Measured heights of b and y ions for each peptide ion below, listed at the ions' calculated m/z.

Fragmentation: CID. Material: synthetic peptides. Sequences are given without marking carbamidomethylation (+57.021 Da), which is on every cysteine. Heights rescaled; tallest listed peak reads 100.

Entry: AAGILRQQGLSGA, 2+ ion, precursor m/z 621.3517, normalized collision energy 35
200.10|3 "b3"
234.11|30 "y3"
313.19|13 "b4"
347.19|8 "y4"
355.72|2 "b7^2"
404.21|19 "y5"
408.72|2 "y8^2"
419.75|6 "b8^2"
426.27|13 "b5"
448.26|10 "b9^2"
465.26|2 "y9^2"
504.80|40 "b10^2"
521.80|9 "y10^2"
532.27|60 "y6"
548.32|94 "b11^2"
550.31|39 "y11^2"
576.83|85 "b12^2"
582.37|28 "b6"
585.83|50 "y12^2"
660.33|14 "y7"
710.43|25 "b7"
816.43|39 "y8"
838.49|64 "b8"
895.51|22 "b9"
929.52|50 "y9"
1008.59|100 "b10"
1042.60|2 "y10"
1095.63|2 "b11"
1099.62|3 "y11"

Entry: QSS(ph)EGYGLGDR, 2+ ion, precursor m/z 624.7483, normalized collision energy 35
216.10|3 "b2"
290.15|5 "y2"
347.17|78 "y3"
369.18|2 "y7^2"
383.10|3 "b3"
460.25|16 "y4"
512.14|4 "b4"
517.27|100 "y5"
560.72|5 "y10^2"
569.16|3 "b5"
680.34|18 "y6"
732.22|3 "b6"
737.36|40 "y7"
789.25|1 "b7"
866.40|9 "y8"
902.33|2 "b8"
1033.40|7 "y9"
1074.38|3 "b10"
1120.43|2 "y10"

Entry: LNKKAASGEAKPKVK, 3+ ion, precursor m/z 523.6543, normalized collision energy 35
228.13|15 "b2"
246.18|4 "y2"
335.73|31 "y6^2"
356.23|4 "b3"
450.25|12 "b9^2"
471.33|46 "y4"
472.28|19 "y9^2"
484.32|12 "b4"
485.77|27 "b10^2"
507.80|8 "y10^2"
543.32|27 "y11^2"
549.82|31 "b11^2"
598.34|62 "b12^2"
599.42|19 "y5"
607.37|100 "y12^2"
626.40|8 "b6"
662.39|65 "b13^2"
670.46|15 "y6"
671.41|77 "y13^2"
711.92|81 "b14^2"
713.43|23 "b7"
728.44|8 "y14^2"
899.49|23 "b9"
970.53|8 "b10"

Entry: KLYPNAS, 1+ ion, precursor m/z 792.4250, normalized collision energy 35
388.18|100 "y4"
405.25|36 "b3"
551.25|59 "y5"
616.35|10 "b5"
664.33|5 "y6"
687.38|59 "b6"

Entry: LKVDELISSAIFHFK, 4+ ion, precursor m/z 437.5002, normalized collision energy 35
242.19|2 "b2"
293.17|2 "b5^2"
312.84|5 "y8^3"
341.25|5 "b3"
349.71|9 "b6^2"
350.53|24 "y9^3"
381.72|3 "y6^2"
388.23|5 "y10^3"
406.25|15 "b7^2"
425.23|7 "y7^2"
431.24|3 "y3"
456.28|3 "b4"
468.75|100 "y8^2"
469.58|10 "y12^3"
502.60|2 "y13^3"
525.29|55 "y9^2"
545.30|3 "y14^3"
578.31|4 "y4"
581.83|5 "y10^2"
585.32|9 "b5"
698.41|22 "b6"
811.49|1 "b7"

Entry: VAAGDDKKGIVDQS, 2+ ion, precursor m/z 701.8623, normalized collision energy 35
234.11|7 "y2"
242.15|4 "b3"
299.17|2 "b4"
349.14|7 "y3"
373.71|1 "y7^2"
414.20|9 "b5"
437.75|6 "y8^2"
448.20|7 "y4"
478.26|1 "b10^2"
495.27|8 "y9^2"
527.80|7 "b11^2"
529.23|18 "b6"
552.78|4 "y10^2"
561.29|6 "y5"
581.29|20 "y11^2"
585.31|59 "b12^2"
616.81|100 "y12^2"
618.31|18 "y6"
649.34|45 "b13^2"
652.33|60 "y13^2"
657.32|81 "b7"
746.40|13 "y7"
785.42|17 "b8"
842.44|7 "b9"
874.50|39 "y8"
955.52|30 "b10"
989.53|18 "y9"
1054.59|38 "b11"
1104.55|4 "y10"
1161.57|6 "y11"
1169.62|41 "b12"
1232.61|7 "y12"

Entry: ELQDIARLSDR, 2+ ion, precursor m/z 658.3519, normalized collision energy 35
290.15|3 "y2"
359.20|3 "y6^2"
377.18|6 "y3"
415.75|100 "y7^2"
473.26|10 "y8^2"
486.22|3 "b4"
490.26|15 "y4"
537.29|5 "y9^2"
571.30|2 "b10^2"
593.83|54 "y10^2"
599.30|2 "b5"
826.44|6 "b7"
830.48|4 "y7"
939.53|4 "b8"
1026.56|3 "b9"
1141.58|66 "b10"

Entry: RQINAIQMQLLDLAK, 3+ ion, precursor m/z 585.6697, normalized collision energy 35
218.15|4 "y2"
256.65|2 "b4^2"
285.17|2 "b2"
292.17|9 "b5^2"
331.23|7 "y3"
348.71|24 "b6^2"
398.25|4 "b3"
400.75|3 "y7^2"
412.74|13 "b7^2"
446.26|41 "y4"
466.27|15 "y8^2"
478.26|19 "b8^2"
512.29|10 "b4"
530.30|27 "y9^2"
542.29|39 "b9^2"
559.34|42 "y5"
598.83|30 "b10^2"
622.36|3 "y11^2"
655.37|60 "b11^2"
672.43|31 "y6"
679.38|4 "y12^2"
696.42|24 "b6"
712.89|24 "b12^2"
735.92|2 "y13^2"
769.43|24 "b13^2"
800.49|19 "y7"
804.95|100 "b14^2"
824.47|19 "b7"
931.53|25 "y8"
955.51|4 "b8"
1059.59|21 "y9"

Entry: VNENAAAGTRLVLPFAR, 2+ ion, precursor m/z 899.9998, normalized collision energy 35
343.16|1 "b3"
393.22|2 "y3"
457.20|4 "b4"
486.31|3 "y8^2"
490.28|29 "y4"
492.75|3 "b10^2"
528.24|8 "b5"
536.83|6 "y9^2"
549.29|6 "b11^2"
565.35|9 "y10^2"
598.82|3 "b12^2"
599.28|6 "b6"
600.86|7 "y11^2"
603.36|19 "y5"
636.38|8 "y12^2"
655.36|4 "b13^2"
670.32|9 "b7"
671.90|11 "y13^2"
702.43|14 "y6"
703.89|6 "b14^2"
727.34|6 "b8"
728.92|100 "y14^2"
777.43|5 "b15^2"
793.44|25 "y15^2"
812.94|6 "b16^2"
815.51|23 "y7"
828.38|2 "b9"
850.47|6 "y16^2"
971.61|3 "y8"
984.49|13 "b10"
1072.66|8 "y9"
1097.57|7 "b11"
1129.68|8 "y10"
1196.64|24 "b12"
1200.72|3 "y11"
1271.76|2 "y12"
1309.72|50 "b13"
1553.84|7 "b15"
1624.88|33 "b16"

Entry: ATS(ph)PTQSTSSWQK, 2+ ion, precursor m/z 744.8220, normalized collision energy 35
275.17|6 "y2"
340.09|15 "b3"
368.68|4 "y6^2"
437.14|3 "b4"
461.25|19 "y3"
476.23|2 "y8^2"
526.75|3 "y9^2"
538.19|2 "b5"
548.28|19 "y4"
575.28|26 "y10^2"
635.31|23 "y5"
658.78|40 "y11^2"
666.25|20 "b6"
709.30|14 "y12^2"
736.36|89 "y6"
823.39|100 "y7"
854.33|3 "b8"
941.36|2 "b9"
951.45|16 "y8"
1149.55|42 "y10"
1214.47|3 "b11"
1316.55|2 "y11"
1342.53|3 "b12"

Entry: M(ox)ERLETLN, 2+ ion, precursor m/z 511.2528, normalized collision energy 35
246.14|7 "y2"
347.19|7 "y3"
388.68|5 "b6^2"
433.19|4 "b3"
437.74|4 "y7^2"
445.23|28 "b7^2"
476.24|13 "y4"
546.27|5 "b4"
589.32|3 "y5"
675.31|21 "b5"
745.42|4 "y6"
776.36|24 "b6"
889.44|100 "b7"

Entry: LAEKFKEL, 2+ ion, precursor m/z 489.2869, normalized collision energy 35
185.13|26 "b2"
261.14|5 "y2"
314.17|9 "b3"
332.71|2 "y5^2"
359.22|5 "b6^2"
389.24|8 "y3"
397.23|19 "y6^2"
423.74|80 "b7^2"
432.74|100 "y7^2"
442.27|10 "b4"
536.31|22 "y4"
589.33|15 "b5"
664.40|26 "y5"
717.43|23 "b6"
793.45|51 "y6"
846.47|12 "b7"
864.48|23 "y7"

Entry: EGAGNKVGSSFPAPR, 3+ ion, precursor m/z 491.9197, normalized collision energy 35
220.63|21 "y4^2"
272.17|3 "y2"
294.17|5 "y5^2"
337.68|2 "y6^2"
343.21|3 "y3"
381.20|1 "y7^2"
409.71|1 "y8^2"
440.26|100 "y4"
444.21|2 "b10^2"
459.25|3 "y9^2"
517.75|13 "b11^2"
523.29|3 "y10^2"
557.27|2 "b6"
580.31|2 "y11^2"
587.33|6 "y5"
608.83|3 "y12^2"
644.34|3 "y13^2"
674.36|2 "y6"
818.42|1 "y8"
1034.49|1 "b11"